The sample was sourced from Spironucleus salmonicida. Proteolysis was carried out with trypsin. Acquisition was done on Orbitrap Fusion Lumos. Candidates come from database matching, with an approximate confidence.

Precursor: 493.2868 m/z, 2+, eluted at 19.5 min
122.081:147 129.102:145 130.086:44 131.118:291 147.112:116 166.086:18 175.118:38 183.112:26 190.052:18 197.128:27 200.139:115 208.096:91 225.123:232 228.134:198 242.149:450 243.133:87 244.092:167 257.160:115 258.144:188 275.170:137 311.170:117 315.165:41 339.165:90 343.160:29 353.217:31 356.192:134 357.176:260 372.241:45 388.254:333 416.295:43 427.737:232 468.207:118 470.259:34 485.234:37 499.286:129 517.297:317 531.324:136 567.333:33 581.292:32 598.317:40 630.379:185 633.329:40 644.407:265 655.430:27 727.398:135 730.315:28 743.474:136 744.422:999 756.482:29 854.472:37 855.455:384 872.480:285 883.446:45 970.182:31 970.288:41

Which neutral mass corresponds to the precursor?
It is 984.559 Da, since (m/z − 1.00728) × 2 gives that value.

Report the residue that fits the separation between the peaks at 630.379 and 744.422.
Subtraction gives 114.043, which matches the residue mass of asparagine (N) (114.043).

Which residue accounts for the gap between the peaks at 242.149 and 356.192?
The step is 114.043; asparagine (N) has residue mass 114.043 and matches it.

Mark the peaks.
147.112  y1
275.170  y2
388.254  y3
517.297  y4
630.379  y5
744.422  y6
872.480  y7
242.149  b2
356.192  b3
598.317  b5
129.102  y1-H2O
130.086  y1-NH3
257.160  y2-H2O
258.144  y2-NH3
499.286  y4-H2O
727.398  y6-NH3
854.472  y7-H2O
855.455  y7-NH3
427.737  y7-H2O^2
225.123  b2-NH3
339.165  b3-NH3
581.292  b5-NH3
200.139  internal-NI-CO
228.134  internal-NI
243.133  internal-IE
357.176  internal-NIE
470.259  internal-NIEL
485.234  internal-QNIE

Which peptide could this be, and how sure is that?
1. IQNIELQK: 0.99

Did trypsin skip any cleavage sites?
No missed sites.

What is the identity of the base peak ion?
The peak at m/z 744.422 is y6: the last 6 residues (NIELQK), charge 1+.

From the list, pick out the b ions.
b2, b3 and b5.